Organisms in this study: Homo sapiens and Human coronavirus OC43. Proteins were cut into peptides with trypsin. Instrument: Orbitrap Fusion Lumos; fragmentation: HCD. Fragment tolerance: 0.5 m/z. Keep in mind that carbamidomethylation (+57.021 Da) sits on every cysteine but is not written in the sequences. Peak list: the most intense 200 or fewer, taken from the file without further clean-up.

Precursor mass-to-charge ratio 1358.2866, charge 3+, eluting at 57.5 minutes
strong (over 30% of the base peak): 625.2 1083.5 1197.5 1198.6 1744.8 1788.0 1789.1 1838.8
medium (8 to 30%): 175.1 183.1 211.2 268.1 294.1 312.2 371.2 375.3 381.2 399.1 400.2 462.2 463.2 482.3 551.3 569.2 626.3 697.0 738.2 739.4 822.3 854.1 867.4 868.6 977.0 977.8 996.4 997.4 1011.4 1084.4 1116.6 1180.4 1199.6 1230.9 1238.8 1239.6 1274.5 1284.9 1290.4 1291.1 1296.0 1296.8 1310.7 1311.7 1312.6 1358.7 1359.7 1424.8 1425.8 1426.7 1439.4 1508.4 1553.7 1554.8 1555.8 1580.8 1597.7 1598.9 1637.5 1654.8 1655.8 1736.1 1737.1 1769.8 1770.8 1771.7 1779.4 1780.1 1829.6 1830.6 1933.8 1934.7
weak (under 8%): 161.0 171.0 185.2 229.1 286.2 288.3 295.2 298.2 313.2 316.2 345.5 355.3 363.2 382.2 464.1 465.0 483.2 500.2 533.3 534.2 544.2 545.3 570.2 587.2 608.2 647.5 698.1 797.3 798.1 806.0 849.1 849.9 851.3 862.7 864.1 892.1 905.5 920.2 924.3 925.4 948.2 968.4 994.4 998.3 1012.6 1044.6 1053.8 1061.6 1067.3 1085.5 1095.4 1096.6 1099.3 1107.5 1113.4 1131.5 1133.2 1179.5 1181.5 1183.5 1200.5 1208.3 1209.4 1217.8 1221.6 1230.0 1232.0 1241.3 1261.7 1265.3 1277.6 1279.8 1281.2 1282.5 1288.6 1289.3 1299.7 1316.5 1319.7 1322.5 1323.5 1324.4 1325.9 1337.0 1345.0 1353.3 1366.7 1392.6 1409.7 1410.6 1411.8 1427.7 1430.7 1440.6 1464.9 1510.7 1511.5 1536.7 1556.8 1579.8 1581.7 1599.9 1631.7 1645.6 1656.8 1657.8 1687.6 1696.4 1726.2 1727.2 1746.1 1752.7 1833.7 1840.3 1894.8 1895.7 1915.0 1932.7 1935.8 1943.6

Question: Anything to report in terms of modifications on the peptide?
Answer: Nope.

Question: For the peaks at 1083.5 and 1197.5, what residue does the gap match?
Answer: Taking the difference yields 114.0, in agreement with asparagine (N), residue mass 114.0.

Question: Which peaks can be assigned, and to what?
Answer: 161.0 (a2) | 171.0 (b2-H2O) | 175.1 (y1) | 268.1 (b3-H2O) | 286.2 (b3) | 375.3 (y3) | 381.2 (b4-H2O) | 382.2 (b4-H2O 13C) | 399.1 (b4) | 462.2 (y4) | 463.2 (y4 13C) | 482.3 (b5-H2O) | 483.2 (b5-H2O 13C) | 500.2 (b5) | 569.2 (b6-H2O) | 570.2 (b6-H2O 13C) | 587.2 (b6) | 608.2 (y5-NH3) | 625.2 (y5) | 626.3 (y5 13C) | 867.4 (y7) | 868.6 (y7 13C) | 996.4 (y8) | 1083.5 (y9) | 1084.4 (y9 13C) | 1179.5 (y10-H2O) | 1197.5 (y10) | 1198.6 (y10 13C) | 1238.8 (y21 2+) | 1310.7 (y11) | 1311.7 (y11 13C) | 1323.5 (b13-NH3) | 1324.4 (b13-NH3 13C) | 1424.8 (y12) | 1425.8 (y12 13C) | 1510.7 (b15) | 1536.7 (y13-NH3) | 1553.7 (y13) | 1597.7 (b16) | 1654.8 (y14) | 1655.8 (y14 13C) | 1769.8 (y15) | 1770.8 (y15 13C)

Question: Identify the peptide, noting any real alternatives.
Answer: TSPLTSPTNCSHGGLSPSMLDYDTENLNSEEIYSSLR (0.99)